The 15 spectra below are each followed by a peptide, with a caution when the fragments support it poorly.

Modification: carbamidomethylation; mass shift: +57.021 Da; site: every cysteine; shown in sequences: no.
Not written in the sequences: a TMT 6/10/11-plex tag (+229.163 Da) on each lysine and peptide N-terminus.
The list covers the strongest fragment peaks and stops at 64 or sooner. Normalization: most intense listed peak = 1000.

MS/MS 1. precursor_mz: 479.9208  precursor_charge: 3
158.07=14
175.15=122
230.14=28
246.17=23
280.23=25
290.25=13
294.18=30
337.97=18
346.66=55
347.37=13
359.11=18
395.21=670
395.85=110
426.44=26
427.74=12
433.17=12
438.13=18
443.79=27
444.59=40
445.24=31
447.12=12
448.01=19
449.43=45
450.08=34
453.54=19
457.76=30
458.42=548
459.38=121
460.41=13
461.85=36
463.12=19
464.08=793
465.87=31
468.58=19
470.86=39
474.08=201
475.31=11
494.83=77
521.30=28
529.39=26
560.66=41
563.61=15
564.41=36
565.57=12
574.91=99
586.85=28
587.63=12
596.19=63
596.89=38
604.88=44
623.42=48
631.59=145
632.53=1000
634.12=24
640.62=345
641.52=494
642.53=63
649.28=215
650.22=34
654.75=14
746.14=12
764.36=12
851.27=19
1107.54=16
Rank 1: KSDQACDR (0.99)
Formula: C52[13C]8H102N16[15N]2O20S; Cleavages seen: 6 of 7; Protein match: Presequence protease, mitochondrial (Pitrm1, A0A0G2K6D5); Species: Rattus norvegicus; Termini: one end was not made by the enzyme
What each peak is: 175.15 y1, 294.18 b1++, 395.21 b3++, 426.44 y7++, 450.08 y3, 474.08 parent-H2O+++, 494.83 b5++, 521.30 y4, 574.91 b6++, 623.42 b7-H2O++, 632.53 b7++, 649.28 y5, 650.22 y5 isotope

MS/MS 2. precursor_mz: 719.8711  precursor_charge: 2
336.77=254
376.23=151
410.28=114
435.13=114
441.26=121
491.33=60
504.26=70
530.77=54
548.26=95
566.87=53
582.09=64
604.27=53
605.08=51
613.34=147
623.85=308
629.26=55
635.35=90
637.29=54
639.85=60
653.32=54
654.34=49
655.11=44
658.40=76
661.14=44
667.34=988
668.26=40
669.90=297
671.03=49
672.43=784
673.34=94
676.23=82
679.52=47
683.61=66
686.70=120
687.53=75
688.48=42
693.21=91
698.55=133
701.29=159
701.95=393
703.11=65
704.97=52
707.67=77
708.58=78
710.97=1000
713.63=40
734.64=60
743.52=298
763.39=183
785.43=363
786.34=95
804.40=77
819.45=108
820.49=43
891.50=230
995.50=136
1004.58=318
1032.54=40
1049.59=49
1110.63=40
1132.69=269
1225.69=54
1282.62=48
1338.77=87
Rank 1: EYLQQLQNSS (0.99)
Formula: C59[13C]4H100N15[15N]O22; Cleavages seen: 5 of 9; Protein match: Cysteine--tRNA ligase, cytoplasmic (Cars1, A6HYC6); Species: Rattus norvegicus; Termini: one end was not made by the enzyme
What each peak is: 435.13 y4, 504.26 b2-H2O, 548.26 y5, 635.35 b3, 658.40 y6-H2O, 676.23 y6, 710.97 parent-H2O++, 763.39 b4, 804.40 y7, 891.50 b5, 1004.58 b6, 1132.69 b7

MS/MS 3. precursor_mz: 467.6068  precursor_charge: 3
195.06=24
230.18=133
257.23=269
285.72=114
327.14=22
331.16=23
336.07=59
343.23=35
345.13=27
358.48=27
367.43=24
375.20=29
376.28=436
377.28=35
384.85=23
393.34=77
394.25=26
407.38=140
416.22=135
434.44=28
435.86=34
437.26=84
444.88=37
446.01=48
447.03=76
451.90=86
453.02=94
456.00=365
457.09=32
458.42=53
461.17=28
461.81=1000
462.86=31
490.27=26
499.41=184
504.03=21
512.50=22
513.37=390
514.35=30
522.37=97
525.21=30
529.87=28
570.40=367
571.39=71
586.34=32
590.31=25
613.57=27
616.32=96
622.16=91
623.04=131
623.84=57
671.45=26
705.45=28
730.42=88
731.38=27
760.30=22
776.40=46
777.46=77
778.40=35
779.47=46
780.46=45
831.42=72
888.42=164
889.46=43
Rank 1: LLCNTGHK (0.99)
Formula: C55[13C]8H107N15[15N]2O16S; Cleavages seen: 6 of 7; Protein match: Glycerol kinase (Gk, Q63060); Species: Rattus norvegicus; Termini: one end was not made by the enzyme
What each peak is: 257.23 y2++, 285.72 y3++, 343.23 b1, 376.28 y1, 377.28 y1 isotope, 393.34 y5++, 407.38 b5-H2O++, 416.22 b5++, 461.81 parent-H2O+++, 513.37 y2 or b7++, 529.87 y7++, 570.40 y3, 571.39 y3 isotope, 616.32 b3, 671.45 y4, 730.42 b4, 731.38 b4 isotope, 831.42 b5, 888.42 b6, 889.46 b6 isotope

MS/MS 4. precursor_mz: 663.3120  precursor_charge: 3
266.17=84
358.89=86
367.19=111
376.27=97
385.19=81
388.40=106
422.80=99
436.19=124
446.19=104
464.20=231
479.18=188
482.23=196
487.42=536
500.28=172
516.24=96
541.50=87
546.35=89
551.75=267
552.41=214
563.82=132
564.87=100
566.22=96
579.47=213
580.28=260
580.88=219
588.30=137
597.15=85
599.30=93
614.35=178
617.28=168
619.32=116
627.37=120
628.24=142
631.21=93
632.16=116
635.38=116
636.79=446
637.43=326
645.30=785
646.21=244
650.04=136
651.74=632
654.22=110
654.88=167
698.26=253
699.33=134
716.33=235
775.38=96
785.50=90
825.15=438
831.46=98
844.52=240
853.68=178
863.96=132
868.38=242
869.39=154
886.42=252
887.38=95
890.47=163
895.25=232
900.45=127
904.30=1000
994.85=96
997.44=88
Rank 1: IMNAGQEEGIDNFGTY (0.90)
Formula: C83[13C]4H131N20[15N]O30S; Cleavages seen: 8 of 15; Protein match: Dimethylglycine dehydrogenase, mitochondrial (Dmgdh, Q63342); Species: Rattus norvegicus; Termini: one end was not made by the enzyme
What each peak is: 487.42 y4 or b7++, 551.75 b8++, 580.28 b9++, 588.30 b3, 636.79 b10++, 698.26 y6-H2O, 716.33 y6, 825.15 b13++, 844.52 b6, 853.68 b14++, 886.42 y8, 887.38 y8 isotope, 904.30 b15++

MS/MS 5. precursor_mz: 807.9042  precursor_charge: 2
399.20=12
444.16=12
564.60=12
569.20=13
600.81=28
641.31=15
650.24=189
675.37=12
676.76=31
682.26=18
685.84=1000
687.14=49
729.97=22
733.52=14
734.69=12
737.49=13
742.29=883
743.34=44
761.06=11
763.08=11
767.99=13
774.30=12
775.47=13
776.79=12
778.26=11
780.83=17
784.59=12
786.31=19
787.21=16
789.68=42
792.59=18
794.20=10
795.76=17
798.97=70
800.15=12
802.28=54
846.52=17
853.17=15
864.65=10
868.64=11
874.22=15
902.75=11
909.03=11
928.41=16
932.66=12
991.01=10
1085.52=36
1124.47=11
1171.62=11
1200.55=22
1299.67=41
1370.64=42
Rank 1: DVNEDPGEDVALL (0.90)
Formula: C66[13C]4H112N15[15N]O27; Cleavages seen: 6 of 12; Protein match: BRISC and BRCA1-A complex member 2 (Babam2, Q6P7Q1); Species: Rattus norvegicus; Termini: one end was not made by the enzyme
What each peak is: 650.24 b10++, 687.14 b4, 798.97 parent-H2O++, 802.28 b5, 1085.52 b8, 1200.55 b9, 1299.67 b10, 1370.64 b11

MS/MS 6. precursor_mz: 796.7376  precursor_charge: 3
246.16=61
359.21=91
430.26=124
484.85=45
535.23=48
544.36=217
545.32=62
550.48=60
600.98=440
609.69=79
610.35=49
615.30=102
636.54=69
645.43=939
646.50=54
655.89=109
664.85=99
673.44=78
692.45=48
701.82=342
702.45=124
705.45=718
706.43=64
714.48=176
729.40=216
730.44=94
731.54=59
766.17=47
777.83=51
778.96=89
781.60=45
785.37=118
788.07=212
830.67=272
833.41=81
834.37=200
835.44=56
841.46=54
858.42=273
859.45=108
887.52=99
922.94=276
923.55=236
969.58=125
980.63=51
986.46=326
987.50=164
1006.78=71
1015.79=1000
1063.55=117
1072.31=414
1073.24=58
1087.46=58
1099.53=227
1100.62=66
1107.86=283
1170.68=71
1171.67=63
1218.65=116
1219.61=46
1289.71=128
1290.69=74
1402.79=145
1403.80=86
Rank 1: ISDQ[Deamidated]CPSSLAIQENANALAR (0.85)
Formula: C96[13C]4H167N28[15N]O36S; Cleavages seen: 12 of 19; Protein match: Fructose-bisphosphate aldolase B (Aldob, P00884); Species: Rattus norvegicus
What each peak is: 246.16 y2, 359.21 y3, 430.26 y4 or b2, 544.36 y5, 545.32 b3, 550.48 y10++, 615.30 y6, 636.54 b10-H2O++, 645.43 b10++, 701.82 b11++, 729.40 y7, 730.44 y7 isotope, 766.17 b12++, 777.83 y15++, 830.67 b13++, 834.37 b5, 835.44 b5 isotope, 841.46 y8-NH3, 858.42 y8, 859.45 y8 isotope, 887.52 b14++, 922.94 b15++ or y17++, 986.46 y9, 987.50 y9 isotope, 1015.79 b17++, 1072.31 b18++, 1087.46 b8-H2O, 1099.53 y10, 1100.62 y10 isotope, 1107.86 b19++, 1170.68 y11, 1171.67 y11 isotope, 1218.65 b9, 1219.61 b9 isotope, 1289.71 b10, 1290.69 b10 isotope, 1402.79 b11, 1403.80 b11 isotope

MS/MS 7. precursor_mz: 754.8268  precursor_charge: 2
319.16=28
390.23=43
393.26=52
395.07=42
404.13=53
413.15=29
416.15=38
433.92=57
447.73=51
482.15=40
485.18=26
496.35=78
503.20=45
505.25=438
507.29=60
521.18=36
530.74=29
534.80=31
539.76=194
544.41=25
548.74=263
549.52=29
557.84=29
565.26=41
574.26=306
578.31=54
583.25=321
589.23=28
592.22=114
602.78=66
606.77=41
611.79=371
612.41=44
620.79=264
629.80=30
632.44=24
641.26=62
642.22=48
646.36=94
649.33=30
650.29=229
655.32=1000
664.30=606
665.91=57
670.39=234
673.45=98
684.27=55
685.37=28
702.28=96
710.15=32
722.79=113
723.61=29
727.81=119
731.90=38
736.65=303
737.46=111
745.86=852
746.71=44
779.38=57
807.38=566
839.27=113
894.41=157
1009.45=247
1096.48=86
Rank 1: YNYHSDSSGSY (0.99)
Formula: C63[13C]4H90N15[15N]O24; Cleavages seen: 10 of 10; Protein match: Alanine--tRNA ligase, cytoplasmic (Aars1, P50475); Species: Rattus norvegicus; Termini: one end was not made by the enzyme
What each peak is: 393.26 b1, 395.07 y4-H2O, 413.15 y4, 482.15 y5-H2O, 505.25 b6++, 507.29 b2, 548.74 b7++, 592.22 b8++, 620.79 b9++, 664.30 b10++, 670.39 b3, 684.27 y7-H2O, 685.37 y7-H2O isotope, 702.28 y7, 745.86 parent-H2O++, 779.38 a4, 807.38 b4, 839.27 y8, 894.41 b5, 1009.45 b6, 1096.48 b7

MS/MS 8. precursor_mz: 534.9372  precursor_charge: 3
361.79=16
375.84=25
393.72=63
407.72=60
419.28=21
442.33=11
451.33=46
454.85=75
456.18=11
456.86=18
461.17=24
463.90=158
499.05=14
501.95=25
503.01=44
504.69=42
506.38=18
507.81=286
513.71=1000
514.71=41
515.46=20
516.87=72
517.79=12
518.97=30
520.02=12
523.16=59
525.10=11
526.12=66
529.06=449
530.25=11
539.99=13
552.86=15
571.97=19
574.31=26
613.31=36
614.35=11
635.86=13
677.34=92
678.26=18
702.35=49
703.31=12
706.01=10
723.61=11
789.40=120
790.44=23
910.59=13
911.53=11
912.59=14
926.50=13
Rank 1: M[Oxidation]YHHSQLQGTR (0.99)
Formula: C65[13C]4H108N21[15N]O20S; Cleavages seen: 5 of 10; Protein match: Aflatoxin B1 aldehyde reductase member 2 (Akr7a2, Q8CG45); Species: Rattus norvegicus; Termini: one end was not made by the enzyme
What each peak is: 407.72 b4++, 451.33 b5++, 454.85 y8-H2O++, 461.17 y4, 463.90 y8++, 529.06 parent-H2O+++, 574.31 y5, 677.34 b3, 678.26 b3 isotope, 702.35 y6, 703.31 y6 isotope, 789.40 y7, 790.44 y7 isotope

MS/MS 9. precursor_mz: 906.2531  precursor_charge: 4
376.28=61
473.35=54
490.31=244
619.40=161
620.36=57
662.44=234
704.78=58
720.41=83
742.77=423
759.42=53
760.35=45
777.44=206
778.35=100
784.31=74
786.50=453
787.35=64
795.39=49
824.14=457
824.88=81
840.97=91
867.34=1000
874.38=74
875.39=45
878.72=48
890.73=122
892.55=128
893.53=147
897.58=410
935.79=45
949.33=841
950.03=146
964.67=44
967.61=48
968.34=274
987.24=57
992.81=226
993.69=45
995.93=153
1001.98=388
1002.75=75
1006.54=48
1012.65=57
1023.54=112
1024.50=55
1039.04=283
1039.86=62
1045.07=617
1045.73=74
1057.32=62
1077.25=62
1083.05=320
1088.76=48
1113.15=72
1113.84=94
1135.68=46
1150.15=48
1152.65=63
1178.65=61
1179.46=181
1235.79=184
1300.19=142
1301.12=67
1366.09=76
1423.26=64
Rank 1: KLN[Deamidated]VVEQEKIDQLMIEMDGTENK (0.45) or KLNVVEQ[Deamidated]EKIDQLMIEMDGTENK (0.25) or KLNVVEQEKIDQ[Deamidated]LMIEMDGTENK (0.20)
Positional isomers that this scan does not fully resolve.
What each peak is under the best match: 376.28 y1, 473.35 y2-NH3, 490.31 y2, 619.40 y3, 620.36 y3 isotope, 662.44 b11+++, 720.41 y4, 742.77 b13+++, 759.42 y5-H2O, 777.44 y5, 778.35 y5 isotope, 786.50 b14+++, 824.14 b15+++, 867.34 b16+++, 874.38 y6-H2O, 875.39 y6-H2O isotope, 892.55 y6, 897.58 b4-NH3, 935.79 b10++, 949.33 b18+++, 968.34 b19+++, 1001.98 b20+++, 1006.54 y7-NH3, 1023.54 y7, 1024.50 y7 isotope, 1045.07 b21+++, 1057.32 b12++, 1083.05 b22+++, 1113.84 b13++, 1152.65 y8, 1179.46 b14++, 1235.79 b15++, 1300.19 b16++, 1423.26 b18++

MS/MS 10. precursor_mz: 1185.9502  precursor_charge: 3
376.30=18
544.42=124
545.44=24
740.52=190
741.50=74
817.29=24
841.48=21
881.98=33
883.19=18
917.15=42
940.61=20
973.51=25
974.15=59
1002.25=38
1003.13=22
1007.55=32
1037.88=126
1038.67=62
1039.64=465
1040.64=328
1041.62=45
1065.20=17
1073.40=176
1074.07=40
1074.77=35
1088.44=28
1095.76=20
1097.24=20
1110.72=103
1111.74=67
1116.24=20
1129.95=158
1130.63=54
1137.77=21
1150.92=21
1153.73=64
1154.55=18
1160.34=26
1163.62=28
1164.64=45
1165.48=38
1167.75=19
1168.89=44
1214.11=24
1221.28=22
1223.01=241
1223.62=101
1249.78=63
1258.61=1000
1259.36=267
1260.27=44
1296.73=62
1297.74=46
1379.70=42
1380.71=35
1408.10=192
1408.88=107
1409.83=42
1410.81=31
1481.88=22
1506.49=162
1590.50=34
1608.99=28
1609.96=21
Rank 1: CFYLGHSSPTPGVEALGAALDAAPSDPVPAK via the M+2 peak (0.90)
Formula: C154[13C]8H251N37[15N]2O48S; Cleavages seen: 12 of 30; Protein match: Long-chain fatty acid transport protein 5 (Slc27a5, Q9ES38); Species: Rattus norvegicus
What each peak is: 376.30 y1, 544.42 y3, 545.44 y3 isotope, 740.52 y5, 741.50 y5 isotope, 917.15 b15++, 973.51 b16++, 1007.55 b6, 1037.88 b18++, 1039.64 y8, 1040.64 y8 isotope, 1073.40 b19++, 1110.72 y9, 1111.74 y9 isotope, 1129.95 b20++ or y22-H2O++, 1164.64 y10-NH3, 1165.48 y10-NH3 isotope, 1223.01 b22++, 1258.61 b23++, 1296.73 y11, 1379.70 b10, 1380.71 b10 isotope, 1408.10 b26++, 1608.99 y15, 1609.96 y15 isotope

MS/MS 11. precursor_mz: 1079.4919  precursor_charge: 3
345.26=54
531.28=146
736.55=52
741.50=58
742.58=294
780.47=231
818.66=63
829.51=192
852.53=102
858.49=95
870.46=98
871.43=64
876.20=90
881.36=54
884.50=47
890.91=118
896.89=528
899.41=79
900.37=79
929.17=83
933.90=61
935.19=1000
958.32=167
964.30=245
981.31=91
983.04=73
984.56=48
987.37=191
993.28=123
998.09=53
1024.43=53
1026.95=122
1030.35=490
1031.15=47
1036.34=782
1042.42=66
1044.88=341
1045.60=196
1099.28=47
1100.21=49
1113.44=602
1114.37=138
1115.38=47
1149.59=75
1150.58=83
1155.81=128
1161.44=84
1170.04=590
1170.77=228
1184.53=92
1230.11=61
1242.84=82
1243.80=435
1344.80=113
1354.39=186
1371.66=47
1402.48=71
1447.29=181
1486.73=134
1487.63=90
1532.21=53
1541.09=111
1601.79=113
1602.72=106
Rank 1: DGEPIENEEEDDEKHIFSDDSSEL (0.99)
Formula: C130[13C]8H208N30[15N]2O57; Cleavages seen: 13 of 23; Protein match: Neural cell adhesion molecule 1 (Ncam1, P13596); Species: Rattus norvegicus; Termini: one end was not made by the enzyme
What each peak is: 345.26 b1, 531.28 b3, 741.50 b5, 742.58 b15+++, 818.66 y12++, 870.46 b6, 871.43 b6 isotope, 876.20 y13++, 881.36 y8-H2O, 896.89 b19+++ or y21-H2O+++, 899.41 y8, 933.90 y14++, 935.19 b20+++, 984.56 b7, 998.09 y15++, 1044.88 b14++, 1113.44 b8 or b15++, 1149.59 y10, 1170.04 b16++, 1371.66 b10, 1486.73 b11, 1487.63 b11 isotope, 1601.79 b12, 1602.72 b12 isotope

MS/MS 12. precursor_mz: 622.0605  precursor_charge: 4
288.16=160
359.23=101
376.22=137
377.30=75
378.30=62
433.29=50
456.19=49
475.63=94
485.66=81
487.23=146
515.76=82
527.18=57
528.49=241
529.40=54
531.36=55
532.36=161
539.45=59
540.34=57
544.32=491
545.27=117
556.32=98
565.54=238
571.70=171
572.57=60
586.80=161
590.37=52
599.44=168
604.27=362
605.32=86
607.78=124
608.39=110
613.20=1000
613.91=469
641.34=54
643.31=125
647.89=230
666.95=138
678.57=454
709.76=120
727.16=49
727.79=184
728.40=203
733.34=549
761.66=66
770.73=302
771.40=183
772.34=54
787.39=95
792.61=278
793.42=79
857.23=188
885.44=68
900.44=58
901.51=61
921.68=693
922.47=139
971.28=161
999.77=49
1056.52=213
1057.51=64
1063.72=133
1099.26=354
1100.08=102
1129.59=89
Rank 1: HFDSAYLYEVEEEVGQAIR via the M+1 peak (0.99)
Formula: C109[13C]4H167N26[15N]O36; Cleavages seen: 13 of 18; Protein match: 3-alpha-hydroxysteroid dehydrogenase (Akr1c9, P23457); Species: Rattus norvegicus
What each peak is: 288.16 y2, 359.23 y3, 475.63 b6++, 487.23 y4, 515.76 y9++, 527.18 y5-NH3, 532.36 b7++, 544.32 y5, 545.27 y5 isotope, 565.54 y10++, 613.91 b8++, 643.31 y6, 678.57 b9++, 727.79 b10++, 787.39 b5, 792.61 b11++, 857.23 b12++, 901.51 y8, 921.68 b13++, 971.28 b14++, 999.77 b15++, 1063.72 b16++, 1099.26 b17++, 1129.59 y10

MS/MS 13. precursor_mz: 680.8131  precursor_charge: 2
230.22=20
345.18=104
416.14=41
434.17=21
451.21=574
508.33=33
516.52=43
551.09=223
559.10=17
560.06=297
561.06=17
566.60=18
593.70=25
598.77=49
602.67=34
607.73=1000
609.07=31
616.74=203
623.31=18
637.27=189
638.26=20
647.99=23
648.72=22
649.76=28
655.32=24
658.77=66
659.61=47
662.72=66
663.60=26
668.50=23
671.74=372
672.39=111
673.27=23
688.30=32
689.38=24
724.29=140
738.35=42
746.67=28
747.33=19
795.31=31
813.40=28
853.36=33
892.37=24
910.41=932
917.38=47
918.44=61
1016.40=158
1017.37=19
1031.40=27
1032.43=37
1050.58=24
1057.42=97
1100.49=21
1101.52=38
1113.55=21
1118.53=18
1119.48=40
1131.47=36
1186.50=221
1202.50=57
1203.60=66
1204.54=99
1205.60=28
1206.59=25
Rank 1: DYETGDFER (0.99)
Formula: C56[13C]4H86N13[15N]O22; Cleavages seen: 8 of 8; Protein match: Platelet-activating factor acetylhydrolase IB subunit alpha (Pafah1b1, P63004); Species: Rattus norvegicus; Termini: one end was not made by the enzyme
What each peak is: 345.18 b1, 434.17 y3-NH3, 451.21 y3, 508.33 b2, 623.31 y5, 637.27 b3, 638.26 b3 isotope, 671.74 parent-H2O++, 724.29 y6, 738.35 b4, 795.31 b5, 853.36 y7, 892.37 b6-H2O, 910.41 b6, 1016.40 y8, 1017.37 y8 isotope, 1057.42 b7, 1186.50 b8

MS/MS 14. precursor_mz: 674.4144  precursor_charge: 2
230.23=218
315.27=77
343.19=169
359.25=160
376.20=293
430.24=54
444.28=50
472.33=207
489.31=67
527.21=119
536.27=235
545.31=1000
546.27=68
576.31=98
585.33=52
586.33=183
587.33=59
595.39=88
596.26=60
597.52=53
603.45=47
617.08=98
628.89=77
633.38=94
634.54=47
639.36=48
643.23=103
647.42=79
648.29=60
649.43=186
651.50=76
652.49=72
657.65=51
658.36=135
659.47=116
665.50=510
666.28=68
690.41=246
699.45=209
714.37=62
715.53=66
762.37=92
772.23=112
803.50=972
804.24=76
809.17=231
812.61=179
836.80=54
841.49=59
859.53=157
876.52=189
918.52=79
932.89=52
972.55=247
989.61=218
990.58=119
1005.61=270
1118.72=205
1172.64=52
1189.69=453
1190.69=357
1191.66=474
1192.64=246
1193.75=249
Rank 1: LSDLGGSIK (0.99)
Formula: C54[13C]8H108N12[15N]2O18; Cleavages seen: 8 of 8; Protein match: Aldehyde dehydrogenase 1A1 (Aldh1a1, P51647); Species: Rattus norvegicus; Termini: one end was not made by the enzyme
What each peak is: 315.27 a1, 343.19 b1, 359.25 y1-NH3, 376.20 y1, 430.24 b2, 472.33 y2-NH3, 489.31 y2, 527.21 b3-H2O, 545.31 b3, 546.27 b3 isotope, 576.31 y3, 633.38 y4, 634.54 y4 isotope, 658.36 b4, 665.50 parent-H2O++, 690.41 y5, 715.53 b5, 803.50 y6, 841.49 b7-H2O, 859.53 b7, 918.52 y7, 972.55 b8, 1005.61 y8

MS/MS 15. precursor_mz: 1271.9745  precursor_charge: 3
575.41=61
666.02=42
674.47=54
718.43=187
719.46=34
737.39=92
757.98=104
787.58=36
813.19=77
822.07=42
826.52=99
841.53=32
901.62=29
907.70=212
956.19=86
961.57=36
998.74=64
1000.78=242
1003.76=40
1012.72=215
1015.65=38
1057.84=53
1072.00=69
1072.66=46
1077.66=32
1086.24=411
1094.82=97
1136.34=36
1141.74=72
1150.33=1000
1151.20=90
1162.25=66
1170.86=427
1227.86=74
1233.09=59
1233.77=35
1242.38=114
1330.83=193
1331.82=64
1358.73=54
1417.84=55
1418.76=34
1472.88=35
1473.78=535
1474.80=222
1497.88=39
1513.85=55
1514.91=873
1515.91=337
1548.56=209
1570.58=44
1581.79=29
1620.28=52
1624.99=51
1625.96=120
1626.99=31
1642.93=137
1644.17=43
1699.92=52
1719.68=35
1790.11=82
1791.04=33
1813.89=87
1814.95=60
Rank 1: FILDGWHEMDPENPLFQPSPSMNNLVAQK via the M+1 peak (0.85)
Formula: C167[13C]8H264N40[15N]2O49S2; Cleavages seen: 18 of 28
What each peak is: 575.41 y3, 666.02 y10++, 674.47 y4, 718.43 b4, 719.46 b4 isotope, 737.39 b10++, 757.98 y12++, 787.58 y5, 822.07 y13++, 901.62 y6, 907.70 b13++, 956.19 b14++, 961.57 b6, 998.74 y7-NH3, 1000.78 y16++, 1012.72 b15++, 1015.65 y7, 1057.84 y17++, 1086.24 b16++, 1150.33 b17++, 1170.86 y19++, 1233.77 y9, 1242.38 b19++, 1330.83 y10, 1331.82 y10 isotope, 1358.73 b9, 1417.84 y11, 1418.76 y11 isotope, 1473.78 b10, 1474.80 b10 isotope, 1497.88 y12-NH3, 1513.85 b24++, 1514.91 y12, 1515.91 y12 isotope, 1548.56 y25++, 1624.99 y13-H2O, 1625.96 y13-NH3, 1626.99 y13-NH3 isotope, 1642.93 y13, 1699.92 b12, 1790.11 y14, 1791.04 y14 isotope, 1813.89 b13, 1814.95 b13 isotope

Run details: Sample origin: Rattus norvegicus. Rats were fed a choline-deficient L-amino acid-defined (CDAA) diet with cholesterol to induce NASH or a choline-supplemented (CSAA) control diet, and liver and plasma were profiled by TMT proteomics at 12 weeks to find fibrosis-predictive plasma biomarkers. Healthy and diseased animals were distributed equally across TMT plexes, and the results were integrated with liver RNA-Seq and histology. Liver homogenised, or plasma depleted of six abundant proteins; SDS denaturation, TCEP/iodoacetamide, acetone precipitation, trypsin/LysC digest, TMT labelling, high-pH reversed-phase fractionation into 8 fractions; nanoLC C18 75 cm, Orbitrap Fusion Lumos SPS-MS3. Proteins were cut into peptides with trypsin. Acquisition details: instrument Orbitrap Fusion Lumos, fragmentation CID. Fragment tolerance: 0.5 m/z.